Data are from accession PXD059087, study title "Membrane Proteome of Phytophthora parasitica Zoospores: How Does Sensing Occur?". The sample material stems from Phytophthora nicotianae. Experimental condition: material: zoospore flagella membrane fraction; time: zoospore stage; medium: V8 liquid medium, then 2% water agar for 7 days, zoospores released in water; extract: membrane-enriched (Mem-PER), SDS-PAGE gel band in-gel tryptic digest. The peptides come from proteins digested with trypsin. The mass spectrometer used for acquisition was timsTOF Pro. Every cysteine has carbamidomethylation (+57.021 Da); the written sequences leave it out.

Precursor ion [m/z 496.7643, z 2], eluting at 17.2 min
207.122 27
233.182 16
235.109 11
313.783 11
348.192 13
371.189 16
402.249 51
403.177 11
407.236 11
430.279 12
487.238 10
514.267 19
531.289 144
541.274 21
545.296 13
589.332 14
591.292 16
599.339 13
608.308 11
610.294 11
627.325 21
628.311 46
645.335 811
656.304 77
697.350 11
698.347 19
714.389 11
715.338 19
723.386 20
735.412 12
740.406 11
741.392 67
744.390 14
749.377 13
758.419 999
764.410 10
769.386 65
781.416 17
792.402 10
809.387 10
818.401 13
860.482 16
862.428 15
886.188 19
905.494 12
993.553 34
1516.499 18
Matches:
1. SFLNEQVR (0.99)
Theoretical neutral mass: 991.5087 Da
Intensity explained: 79%
Observed mass: 991.514 Da
Stretches of unproven order: Q6-V7
Annotated peaks:
235.109 b2+
348.192 b3+
402.249 y3+
514.267 y4-NH3+
531.289 y4+
591.292 b5+
627.325 y5-H2O+
628.311 y5-NH3+
645.335 y5+
740.406 y6-H2O+
741.392 y6-NH3+
758.419 y6+
818.401 b7+
905.494 y7+